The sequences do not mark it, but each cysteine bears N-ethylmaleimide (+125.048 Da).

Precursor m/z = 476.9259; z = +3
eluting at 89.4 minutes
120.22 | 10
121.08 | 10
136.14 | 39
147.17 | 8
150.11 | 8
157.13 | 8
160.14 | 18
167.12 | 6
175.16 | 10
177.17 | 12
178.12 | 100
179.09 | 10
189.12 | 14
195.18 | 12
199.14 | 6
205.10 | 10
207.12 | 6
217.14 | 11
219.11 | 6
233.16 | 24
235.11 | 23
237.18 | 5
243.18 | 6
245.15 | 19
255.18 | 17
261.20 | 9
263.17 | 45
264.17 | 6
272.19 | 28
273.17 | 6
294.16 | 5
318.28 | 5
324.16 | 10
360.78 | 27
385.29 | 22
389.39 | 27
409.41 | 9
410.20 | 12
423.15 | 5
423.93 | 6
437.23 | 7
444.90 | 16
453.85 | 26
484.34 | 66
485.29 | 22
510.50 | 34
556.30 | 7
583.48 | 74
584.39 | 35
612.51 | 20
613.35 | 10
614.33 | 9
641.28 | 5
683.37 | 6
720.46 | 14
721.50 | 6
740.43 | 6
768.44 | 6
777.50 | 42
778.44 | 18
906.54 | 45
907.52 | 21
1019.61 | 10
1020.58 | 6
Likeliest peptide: (+42.01)-YGFIEGHVVIPR [highly likely, 85%]
Modifications: acetylation on the N-terminus
Elemental formula: C68H101N17O17
Share of listed intensity explained: 75%
Cleavages seen: 11 of 11
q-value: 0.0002
Protein match: CD44 antigen (CD44, P16070)
Observed mass: 1427.756 Da
Peak assignments: y1+ at 175.16 | y2+ at 272.19 | y3+ at 385.29 | y4+ at 484.34 | y5+ at 583.48 | y6+ at 720.46 | y6++ at 360.78 | y7+ at 777.50 | y7++ at 389.39 | y8+ at 906.54 | y8++ at 453.85 | y9+ at 1019.61 | y9++ at 510.50 | y11++ at 612.51 | b2+ at 263.17 | b3+ at 410.20 | b7++ at 423.93 | y1-H2O+ at 157.13 | y2-NH3+ at 255.18 | y8-H2O++ at 444.90 | b2-H2O+ at 245.15 | a1+ at 178.12 | a2+ at 235.11 | imm(F) at 120.22 | imm(Y) at 136.14 | y4+ iso1 at 485.29 | y5+ iso1 at 584.39 | y6+ iso1 at 721.50 | y7+ iso1 at 778.44 | y8+ iso1 at 907.52 | y9+ iso1 at 1020.58

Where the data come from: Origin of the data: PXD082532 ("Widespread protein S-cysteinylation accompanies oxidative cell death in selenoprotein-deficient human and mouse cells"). The study's record names Homo sapiens and Mus musculus. The sample: extract: in-gel tryptic digest. enzyme=trypsin. Spectra from Orbitrap Fusion Lumos, fragmentation method HCD. Expect fragment mass errors of up to 0.5 m/z.